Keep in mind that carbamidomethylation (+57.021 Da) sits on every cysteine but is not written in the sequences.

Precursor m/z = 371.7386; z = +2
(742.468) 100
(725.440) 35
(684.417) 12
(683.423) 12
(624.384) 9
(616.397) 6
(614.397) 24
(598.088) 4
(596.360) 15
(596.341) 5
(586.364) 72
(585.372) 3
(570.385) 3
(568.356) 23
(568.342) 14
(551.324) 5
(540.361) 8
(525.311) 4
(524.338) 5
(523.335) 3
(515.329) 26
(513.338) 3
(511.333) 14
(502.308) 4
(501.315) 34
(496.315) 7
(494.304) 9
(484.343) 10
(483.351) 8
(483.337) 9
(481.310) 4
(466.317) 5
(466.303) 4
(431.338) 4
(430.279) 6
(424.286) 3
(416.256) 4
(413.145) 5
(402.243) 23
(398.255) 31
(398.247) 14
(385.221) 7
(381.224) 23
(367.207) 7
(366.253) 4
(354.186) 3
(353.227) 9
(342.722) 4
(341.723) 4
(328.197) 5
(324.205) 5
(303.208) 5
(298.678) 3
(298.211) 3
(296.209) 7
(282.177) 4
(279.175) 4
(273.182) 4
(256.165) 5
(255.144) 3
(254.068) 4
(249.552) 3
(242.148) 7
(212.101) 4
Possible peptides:
1. RALGLGR	99%
PTMs: none; Precursor mass error: +2.3 ppm; Intensity explained: 49%; Bond coverage: 6 of 6; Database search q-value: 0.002; Protein match: Phenylalanine-4-hydroxylase (phhA, Q9A7V7); Location: 156-162; Neutral mass: 741.463 Da
Peaks accounted for:
- int(ALG), 242.15
- b3-NH3, 324.21
- y3-NH3, 328.20
- b4-NH3, 381.22
- y4-NH3, 385.22
- b4, 398.25
- y4, 402.24
- a5, 483.34
- b5-NH3, 494.30
- b5, 511.33
- y5, 515.33
- a6, 540.36
- b6-NH3, 551.32
- b6, 568.36
- y6, 586.36
- parent, 742.47

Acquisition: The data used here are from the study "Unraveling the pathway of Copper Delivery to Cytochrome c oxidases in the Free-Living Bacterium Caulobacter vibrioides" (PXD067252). This one is from Caulobacter vibrioides NA1000. The sample: strain: NA1000; material: whole cells. Proteins were subjected to digestion with trypsin. Data were collected on timsTOF Pro.